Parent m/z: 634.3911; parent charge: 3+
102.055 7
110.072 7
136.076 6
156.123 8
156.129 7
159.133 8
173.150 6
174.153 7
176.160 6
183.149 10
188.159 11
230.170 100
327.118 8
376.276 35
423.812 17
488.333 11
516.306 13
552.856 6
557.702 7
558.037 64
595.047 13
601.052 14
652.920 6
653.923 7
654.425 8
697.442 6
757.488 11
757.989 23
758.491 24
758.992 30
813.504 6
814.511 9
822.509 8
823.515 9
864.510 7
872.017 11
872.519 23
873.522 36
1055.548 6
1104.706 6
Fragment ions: 102.055 [imm(E)], 230.170 [whole tag], 376.276 [y1], 423.812 [y3++], 488.333 [y4++], 552.856 [y5++], 1055.548 [b8], 1104.706 [y5]
Candidate sequences:
* (ac)-QLFRPIEELK(tmt)K(tmt) | 0.90
Molecular formula: C83[13C]8H151N19[15N]2O22; Monoisotopic mass: 1900.1552 Da; Matched intensity: 31%; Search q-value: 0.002; Protein match: Nucleotide exchange factor SIL1 (Sil1, Q9EPK6); Position in protein: 163-173

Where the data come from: This one is from Mus musculus. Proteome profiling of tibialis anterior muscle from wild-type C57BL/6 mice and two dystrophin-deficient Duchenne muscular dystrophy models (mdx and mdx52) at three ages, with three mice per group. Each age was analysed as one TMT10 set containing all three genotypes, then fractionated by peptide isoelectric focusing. Sample details: strain: C57BL/6 background; material: tibialis anterior muscle; health: mixed: healthy and Duchenne muscular dystrophy models; multiplexed genotypes: wild type, mdx, mdx52 (3 mice each); fraction: IEF fraction 51. Enzyme used for proteolysis: trypsin. Run on Q Exactive, fragmented with HCD.